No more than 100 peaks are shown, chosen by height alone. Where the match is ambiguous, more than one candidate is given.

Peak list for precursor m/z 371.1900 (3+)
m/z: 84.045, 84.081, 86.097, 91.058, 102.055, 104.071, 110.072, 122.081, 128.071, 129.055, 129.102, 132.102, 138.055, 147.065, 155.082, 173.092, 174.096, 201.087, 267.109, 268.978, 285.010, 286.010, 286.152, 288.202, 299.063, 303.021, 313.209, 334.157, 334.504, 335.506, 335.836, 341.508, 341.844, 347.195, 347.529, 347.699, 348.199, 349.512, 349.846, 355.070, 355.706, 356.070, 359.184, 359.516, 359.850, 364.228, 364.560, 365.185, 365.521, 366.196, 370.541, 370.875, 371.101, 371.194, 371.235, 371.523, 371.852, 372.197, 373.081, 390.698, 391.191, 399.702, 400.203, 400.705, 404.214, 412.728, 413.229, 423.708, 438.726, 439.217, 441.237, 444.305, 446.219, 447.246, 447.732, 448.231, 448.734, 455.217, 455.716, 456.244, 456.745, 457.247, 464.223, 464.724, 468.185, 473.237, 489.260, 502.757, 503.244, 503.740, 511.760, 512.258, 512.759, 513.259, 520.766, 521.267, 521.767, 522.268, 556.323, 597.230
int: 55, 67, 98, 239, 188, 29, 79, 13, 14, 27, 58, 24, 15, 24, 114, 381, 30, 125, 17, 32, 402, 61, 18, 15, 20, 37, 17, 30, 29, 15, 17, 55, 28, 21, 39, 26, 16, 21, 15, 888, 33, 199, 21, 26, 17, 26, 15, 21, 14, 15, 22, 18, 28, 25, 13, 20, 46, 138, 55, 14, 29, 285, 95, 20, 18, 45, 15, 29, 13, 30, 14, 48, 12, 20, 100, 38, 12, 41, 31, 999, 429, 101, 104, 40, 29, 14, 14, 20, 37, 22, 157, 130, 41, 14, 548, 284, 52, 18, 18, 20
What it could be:
1. AESNHERRL [99%]
Molecular formula: C44H74N18O16
Calculated mass: 1110.5530 Da
Precursor error: -4.4 ppm
Cleavages seen: 7 of 8
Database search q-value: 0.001
Source protein: DmX-like protein 1 (DMXL1, Q9Y485)
Position in protein: 1363-1371
Taxon: Homo sapiens
Precursor neutral mass: 1110.548 Da
Fragment annotation: 456.244 y7^2 | 520.766 y8^2 | 456.745 y7^2 M+1 | 173.092 a2 | 521.267 y8^2 M+1 | 102.055 imm. E | 511.760 y8-18^2 | 512.258 y8-18^2 M+1 | 201.087 b2 | 457.247 y7^2 M+2 | 447.732 y7-17^2 | 86.097 imm. L/I | 110.072 imm. H | 84.045 imm. E-18 | 521.767 y8^2 M+2 | 444.305 y3 | 412.728 y6^2 | 512.759 y8-18^2 M+2 | 448.231 y7-17^2 M+1 | 355.706 y5^2 | 174.096 a2 M+1 | 468.185 int ESNH | 371.194 precursor^3 | 132.102 y1 | 347.195 y5-17^2 | 365.185 precursor-18^3 | 522.268 y8^2 M+3 | 286.152 int ER | 404.214 y6-17^2 | 556.323 y4-17 | 267.109 int HE | 313.209 int RR | 288.202 y2 | 413.229 y6^2 M+1 | 365.521 precursor-18^3 M+1 | 513.259 y8-18^2 M+3 | 448.734 y7-17^2 M+2

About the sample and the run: The sample under study is from Homo sapiens. The sample: strain: HMy2.C1R transfected with HLA-B*40:02; material: B lymphoblastoid cells; extract: HLA class I-bound peptides (W6/32 immunoaffinity, acid elution). Protease: none. Note that the data were acquired on Q Exactive with HCD fragmentation.